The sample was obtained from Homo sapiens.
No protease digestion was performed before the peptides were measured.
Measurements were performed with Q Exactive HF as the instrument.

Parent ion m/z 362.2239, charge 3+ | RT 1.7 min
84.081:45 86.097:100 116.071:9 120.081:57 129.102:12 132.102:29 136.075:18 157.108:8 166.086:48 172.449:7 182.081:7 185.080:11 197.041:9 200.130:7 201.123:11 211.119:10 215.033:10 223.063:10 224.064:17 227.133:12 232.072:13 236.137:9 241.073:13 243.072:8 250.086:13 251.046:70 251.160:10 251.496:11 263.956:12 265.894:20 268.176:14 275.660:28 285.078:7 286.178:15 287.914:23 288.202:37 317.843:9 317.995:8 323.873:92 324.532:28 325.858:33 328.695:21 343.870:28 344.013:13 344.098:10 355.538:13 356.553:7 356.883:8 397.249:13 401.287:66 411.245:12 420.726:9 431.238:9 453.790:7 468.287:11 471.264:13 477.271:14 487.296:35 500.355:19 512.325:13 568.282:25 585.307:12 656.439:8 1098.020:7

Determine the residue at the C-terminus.
Leucine or isoleucine (L/I)

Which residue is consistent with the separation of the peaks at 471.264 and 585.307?
The difference is 114.043, which corresponds to asparagine (N), residue mass 114.043.

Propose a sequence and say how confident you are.
ARKDNVIRL (0.99)

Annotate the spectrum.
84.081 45 K-NH3 immonium
86.097 100 L/I immonium
116.071 9 n/a
120.081 57 n/a
129.102 12 n/a
132.102 29 y1
136.075 18 n/a
157.108 8 n/a
166.086 48 n/a
172.449 7 n/a
182.081 7 n/a
185.080 11 n/a
197.041 9 n/a
200.130 7 n/a
201.123 11 n/a
211.119 10 b2-NH3
215.033 10 n/a
223.063 10 n/a
224.064 17 n/a
227.133 12 b4-H2O 2+
232.072 13 n/a
236.137 9 b4 2+
241.073 13 n/a
243.072 8 n/a
250.086 13 n/a
251.046 70 n/a
251.160 10 n/a
251.496 11 n/a
263.956 12 n/a
265.894 20 n/a
268.176 14 n/a
275.660 28 n/a
285.078 7 n/a
286.178 15 n/a
287.914 23 n/a
288.202 37 y2
317.843 9 n/a
317.995 8 n/a
323.873 92 n/a
324.532 28 n/a
325.858 33 n/a
328.695 21 n/a
343.870 28 n/a
344.013 13 n/a
344.098 10 n/a
355.538 13 n/a
356.553 7 p-NH3 3+
356.883 8 n/a
397.249 13 n/a
401.287 66 y3
411.245 12 n/a
420.726 9 n/a
431.238 9 n/a
453.790 7 n/a
468.287 11 b8-H2O 2+
471.264 13 b4
477.271 14 n/a
487.296 35 n/a
500.355 19 y4
512.325 13 n/a
568.282 25 b5-NH3
585.307 12 b5
656.439 8 n/a
1098.020 7 n/a

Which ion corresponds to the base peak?
m/z 86.097 is assigned as L/I immonium, that is, the immonium ion of leucine or isoleucine.

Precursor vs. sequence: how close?
Expected m/z 362.2244; deviation -1.3 ppm.

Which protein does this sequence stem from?
Spectrin beta chain, non-erythrocytic 1 (SPTBN1, Q01082), residues 501 to 509.